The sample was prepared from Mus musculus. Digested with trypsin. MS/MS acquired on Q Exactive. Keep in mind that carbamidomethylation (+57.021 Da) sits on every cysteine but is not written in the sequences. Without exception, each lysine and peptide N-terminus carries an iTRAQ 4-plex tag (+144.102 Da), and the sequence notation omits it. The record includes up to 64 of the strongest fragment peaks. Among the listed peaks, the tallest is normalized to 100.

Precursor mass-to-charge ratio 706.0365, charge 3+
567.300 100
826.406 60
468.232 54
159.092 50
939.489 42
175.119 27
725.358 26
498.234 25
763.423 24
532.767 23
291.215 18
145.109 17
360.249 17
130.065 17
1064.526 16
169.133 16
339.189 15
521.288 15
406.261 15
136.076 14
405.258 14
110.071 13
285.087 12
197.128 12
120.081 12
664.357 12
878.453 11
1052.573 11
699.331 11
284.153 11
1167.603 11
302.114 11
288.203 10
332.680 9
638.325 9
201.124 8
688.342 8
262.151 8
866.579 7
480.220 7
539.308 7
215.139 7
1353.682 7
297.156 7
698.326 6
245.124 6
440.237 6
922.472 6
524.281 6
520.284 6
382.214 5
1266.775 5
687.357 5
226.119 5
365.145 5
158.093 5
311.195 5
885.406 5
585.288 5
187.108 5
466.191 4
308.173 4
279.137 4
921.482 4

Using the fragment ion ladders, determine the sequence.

Precursor neutral mass is 2115.088 Da (m/z 706.0365, charge state 3+).

y-ion ladder, read starting at the C-terminus, from H2O plus a proton (19.018):
y1 175.119: +156.101 = R
y2 262.151: +87.032 = S
y4 524.281: +262.130 = a gap that could be V + Y
y5 638.325: +114.044 = N
y6 725.358: +87.033 = S
y7 826.406: +101.048 = T
y8 939.489: +113.083 = L/I
y9 1052.573: +113.084 = L/I
y10 1167.603: +115.030 = D
y11 1353.682: +186.079 = W
Intact peptide (MH+) less the final y ion: 762.41 = residues not identified by this step

b ladder as read from the N-terminus, with a proton (1.007) as the base:
b2 339.189: +338.182 = a gap that could be G + H, after taking off the terminal +144.10
b3 468.232: +129.043 = E
b4 567.300: +99.068 = V
b5 664.357: +97.057 = P
b6 763.423: +99.066 = V
b8 1064.526: +301.103 = a gap that could be D + W

Together the steps give [338.182 Da]EVPVWDLLTSN[262.130 Da]SR, with each open stretch written as its mass. I and L are not distinguished.

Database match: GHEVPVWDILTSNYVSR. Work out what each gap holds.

Gap 338.182 -> [iTRAQ4plex]-GH (338.182)
Gap 262.130 -> YV (262.132)
The peptide's calculated mass is 2115.087 Da.

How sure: 99%
Peaks accounted for: 175.12 is y1, 262.15 is y2, 524.28 is y4, 638.33 is y5, 725.36 is y6, 826.41 is y7, 939.49 is y8, 1052.57 is y9, 1167.60 is y10, 1353.68 is y11, 339.19 is b2, 468.23 is b3, 567.30 is b4, 284.15 is b4++, 664.36 is b5, 332.68 is b5++, 763.42 is b6, 382.21 is b6++, 1064.53 is b8, 532.77 is b8++, 158.09 is y1-NH3, 245.12 is y2-NH3, 921.48 is y8-H2O, 311.20 is a2, 440.24 is a3, 539.31 is a4, 169.13 is internal-VP-CO, 187.11 is internal-VS, 197.13 is internal-VP, 215.14 is internal-LT, 302.11 is internal-WD, 365.15 is internal-SNY, 466.19 is internal-TSNY, 498.23 is internal-PVWD, 110.07 is imm(H), 136.08 is imm(Y), 159.09 is imm(W), 145.11 is cleaved tag